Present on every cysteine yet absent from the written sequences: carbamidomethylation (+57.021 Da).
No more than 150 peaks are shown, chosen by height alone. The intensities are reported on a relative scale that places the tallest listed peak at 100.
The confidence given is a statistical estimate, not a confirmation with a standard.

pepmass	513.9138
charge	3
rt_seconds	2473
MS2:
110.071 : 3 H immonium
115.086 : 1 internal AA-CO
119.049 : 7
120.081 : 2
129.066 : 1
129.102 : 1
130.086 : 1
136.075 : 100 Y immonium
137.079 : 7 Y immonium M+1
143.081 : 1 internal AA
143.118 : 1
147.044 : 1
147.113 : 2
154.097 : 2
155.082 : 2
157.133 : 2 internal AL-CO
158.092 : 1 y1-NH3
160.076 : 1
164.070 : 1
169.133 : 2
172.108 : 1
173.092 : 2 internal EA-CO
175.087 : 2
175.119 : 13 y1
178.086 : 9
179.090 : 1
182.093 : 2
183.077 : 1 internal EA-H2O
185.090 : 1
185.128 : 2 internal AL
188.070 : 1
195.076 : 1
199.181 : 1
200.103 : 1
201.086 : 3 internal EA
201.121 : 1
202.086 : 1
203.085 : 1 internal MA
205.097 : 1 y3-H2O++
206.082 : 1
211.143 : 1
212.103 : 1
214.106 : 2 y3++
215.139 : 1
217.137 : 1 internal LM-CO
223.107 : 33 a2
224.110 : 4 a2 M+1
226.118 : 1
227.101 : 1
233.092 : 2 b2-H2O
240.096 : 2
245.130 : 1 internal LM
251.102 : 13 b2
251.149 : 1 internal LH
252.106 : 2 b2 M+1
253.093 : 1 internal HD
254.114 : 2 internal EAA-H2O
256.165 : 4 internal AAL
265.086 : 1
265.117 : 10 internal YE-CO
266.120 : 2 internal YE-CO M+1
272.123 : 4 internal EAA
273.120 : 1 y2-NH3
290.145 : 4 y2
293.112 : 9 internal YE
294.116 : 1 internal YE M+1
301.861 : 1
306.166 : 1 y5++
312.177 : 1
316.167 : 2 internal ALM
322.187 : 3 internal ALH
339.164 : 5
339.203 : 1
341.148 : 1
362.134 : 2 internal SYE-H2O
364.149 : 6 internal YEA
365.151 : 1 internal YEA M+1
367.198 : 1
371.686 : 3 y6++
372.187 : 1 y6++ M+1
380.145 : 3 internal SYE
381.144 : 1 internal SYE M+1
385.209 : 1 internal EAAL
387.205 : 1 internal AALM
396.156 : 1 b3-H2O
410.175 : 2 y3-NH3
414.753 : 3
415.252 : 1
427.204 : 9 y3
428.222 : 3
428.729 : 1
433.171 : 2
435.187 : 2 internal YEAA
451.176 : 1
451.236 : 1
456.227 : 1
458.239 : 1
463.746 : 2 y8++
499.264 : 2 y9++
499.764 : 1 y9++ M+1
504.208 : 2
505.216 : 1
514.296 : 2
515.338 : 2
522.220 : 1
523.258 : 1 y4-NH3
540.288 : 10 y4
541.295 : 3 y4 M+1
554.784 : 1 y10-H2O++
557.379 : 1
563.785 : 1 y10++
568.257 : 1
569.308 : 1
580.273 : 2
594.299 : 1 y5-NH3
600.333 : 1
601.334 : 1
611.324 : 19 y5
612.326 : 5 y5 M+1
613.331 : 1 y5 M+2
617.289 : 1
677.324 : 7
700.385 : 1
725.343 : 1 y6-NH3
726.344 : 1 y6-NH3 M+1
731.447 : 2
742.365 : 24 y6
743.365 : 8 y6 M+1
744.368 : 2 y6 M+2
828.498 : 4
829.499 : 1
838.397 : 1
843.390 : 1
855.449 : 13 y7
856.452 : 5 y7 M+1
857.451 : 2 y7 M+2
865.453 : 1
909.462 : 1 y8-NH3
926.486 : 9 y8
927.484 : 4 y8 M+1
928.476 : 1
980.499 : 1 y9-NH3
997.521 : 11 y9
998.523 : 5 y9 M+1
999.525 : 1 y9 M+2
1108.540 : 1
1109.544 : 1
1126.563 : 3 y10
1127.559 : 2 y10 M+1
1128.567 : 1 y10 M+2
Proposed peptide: YSYEAALMALHDR
Probability correct: 99%
Could also be: none
PTMs: none; Calculated mass: 1538.7188 Da; Error: +0.5 ppm; Share of listed intensity explained: 79%; Neutral mass: 1538.720 Da

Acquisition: Proteins were proteolysed with trypsin. Mass spectrometer: Q Exactive. Fragmentation method: HCD.